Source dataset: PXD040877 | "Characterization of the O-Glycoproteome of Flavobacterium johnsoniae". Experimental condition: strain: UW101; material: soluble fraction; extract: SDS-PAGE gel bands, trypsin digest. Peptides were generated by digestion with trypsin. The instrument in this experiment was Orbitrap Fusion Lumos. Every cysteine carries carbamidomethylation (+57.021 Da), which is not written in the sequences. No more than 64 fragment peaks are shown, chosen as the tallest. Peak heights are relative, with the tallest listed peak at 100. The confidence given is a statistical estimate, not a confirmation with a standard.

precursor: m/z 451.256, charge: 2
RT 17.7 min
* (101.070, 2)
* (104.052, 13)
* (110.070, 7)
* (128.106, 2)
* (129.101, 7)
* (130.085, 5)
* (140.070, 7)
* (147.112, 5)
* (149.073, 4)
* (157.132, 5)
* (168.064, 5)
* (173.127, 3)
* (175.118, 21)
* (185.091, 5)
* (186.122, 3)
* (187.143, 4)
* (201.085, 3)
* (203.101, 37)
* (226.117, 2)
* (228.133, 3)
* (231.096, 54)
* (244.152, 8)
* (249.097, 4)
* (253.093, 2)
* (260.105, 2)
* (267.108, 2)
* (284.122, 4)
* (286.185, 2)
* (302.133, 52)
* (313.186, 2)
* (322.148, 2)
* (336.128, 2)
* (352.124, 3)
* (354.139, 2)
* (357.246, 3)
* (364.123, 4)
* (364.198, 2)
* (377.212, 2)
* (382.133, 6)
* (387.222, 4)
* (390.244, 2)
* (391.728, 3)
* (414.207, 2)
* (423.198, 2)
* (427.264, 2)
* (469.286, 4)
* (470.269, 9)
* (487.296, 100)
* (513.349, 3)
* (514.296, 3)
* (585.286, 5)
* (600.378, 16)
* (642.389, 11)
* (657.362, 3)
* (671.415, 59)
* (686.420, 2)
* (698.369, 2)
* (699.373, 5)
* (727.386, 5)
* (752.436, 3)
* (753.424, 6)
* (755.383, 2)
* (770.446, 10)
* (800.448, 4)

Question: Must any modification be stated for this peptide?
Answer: Modifications to report: none.

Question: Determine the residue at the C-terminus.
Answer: That is arginine (R).

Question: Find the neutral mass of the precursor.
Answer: Take the m/z, subtract 1.00728, multiply what remains by 2, and you get 900.497 Da.

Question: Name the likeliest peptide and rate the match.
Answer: TEAIPSKR (almost certain)

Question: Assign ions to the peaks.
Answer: 175.118 y1 | 390.244 y3 | 487.296 y4 | 244.152 y4++ | 600.378 y5 | 671.415 y6 | 231.096 b2 | 302.133 b3 | 364.198 b7++ | 286.185 y2-NH3 | 469.286 y4-H2O | 470.269 y4-NH3 | 391.728 y7-H2O++ | 284.122 b3-H2O | 203.101 a2 | 185.091 internal PS | 201.085 internal EA | 313.186 internal PSK

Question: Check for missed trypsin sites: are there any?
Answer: Missed sites: 1, after K7.

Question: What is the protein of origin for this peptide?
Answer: Tetratricopeptide TPR_2 repeat protein (Fjoh_2585, A5FGQ1), residues 223 to 230.

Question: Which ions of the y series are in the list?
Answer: y1, y3, y4, y5 and y6.